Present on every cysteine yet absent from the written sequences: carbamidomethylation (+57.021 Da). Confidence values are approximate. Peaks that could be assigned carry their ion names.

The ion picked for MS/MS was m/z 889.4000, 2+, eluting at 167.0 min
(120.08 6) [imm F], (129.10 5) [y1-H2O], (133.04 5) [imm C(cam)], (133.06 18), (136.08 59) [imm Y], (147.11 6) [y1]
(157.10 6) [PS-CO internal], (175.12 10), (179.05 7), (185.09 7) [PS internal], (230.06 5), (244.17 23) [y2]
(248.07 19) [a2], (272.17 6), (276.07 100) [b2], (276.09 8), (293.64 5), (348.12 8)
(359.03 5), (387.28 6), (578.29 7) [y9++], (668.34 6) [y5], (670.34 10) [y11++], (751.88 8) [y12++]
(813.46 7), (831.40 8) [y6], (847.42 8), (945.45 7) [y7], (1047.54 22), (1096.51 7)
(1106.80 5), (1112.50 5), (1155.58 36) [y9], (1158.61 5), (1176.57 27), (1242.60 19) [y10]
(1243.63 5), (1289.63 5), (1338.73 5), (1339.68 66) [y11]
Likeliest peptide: N(deam)CYPSPLNYYNFPK
Match probability: 99%
Other possibilities: none close
Modifications: deamidation on N1 | Calculated monoisotopic mass: 1776.7818 Da | Precursor error: +2.1 ppm | Share of listed intensity explained: 69% | Cleavages seen: 9 of 13 | Neutral mass: 1776.785 Da

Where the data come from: Sample species: Homo sapiens. The sample: strain: HMEC; material: cell line. Peptides were produced with trypsin as the protease. Precursor fragmentation: HCD.